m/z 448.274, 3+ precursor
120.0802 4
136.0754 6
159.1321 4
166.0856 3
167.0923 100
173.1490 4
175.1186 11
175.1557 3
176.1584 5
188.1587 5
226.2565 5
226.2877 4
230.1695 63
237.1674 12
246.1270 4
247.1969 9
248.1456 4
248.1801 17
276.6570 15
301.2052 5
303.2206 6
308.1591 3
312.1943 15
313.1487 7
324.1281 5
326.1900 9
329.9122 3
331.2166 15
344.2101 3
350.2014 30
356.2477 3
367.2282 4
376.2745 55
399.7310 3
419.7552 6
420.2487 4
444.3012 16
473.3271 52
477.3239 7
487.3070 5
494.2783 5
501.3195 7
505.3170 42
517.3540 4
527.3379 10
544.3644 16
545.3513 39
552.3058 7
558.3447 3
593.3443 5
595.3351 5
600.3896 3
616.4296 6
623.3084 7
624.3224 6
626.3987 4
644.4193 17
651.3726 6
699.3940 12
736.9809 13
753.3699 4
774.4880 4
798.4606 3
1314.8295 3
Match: (tmt)-TLTVH(cam)EK(tmt) (prob. 90%)
Elemental formula: C54[13C]8H105N13[15N]2O17
Matched intensity: 43%
Bond coverage: 6 of 6
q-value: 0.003
Organism: Homo sapiens
Measured neutral mass: 1341.800 Da
Peak assignments: 230.1695 (whole tag); 303.2206 (a1); 331.2166 (b1); 350.2014 (y3^2+); 376.2745 (y1); 399.7310 (y4^2+); 419.7552 (b5^2+); 444.3012 (b2); 487.3070 (y2-18); 505.3170 (y2); 517.3540 (a3); 527.3379 (b3-18); 545.3513 (b3); 626.3987 (b4-18); 644.4193 (b4); 699.3940 (y3); 798.4606 (y4)

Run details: The sample analysed here came from Homo sapiens. Experimental condition: strain: SaOS-2; material: osteosarcoma cells; tmt mix: MST4 overexpression and empty vector control, three replicates each. Protease for the digest: trypsin. Acquired on Orbitrap Fusion with HCD.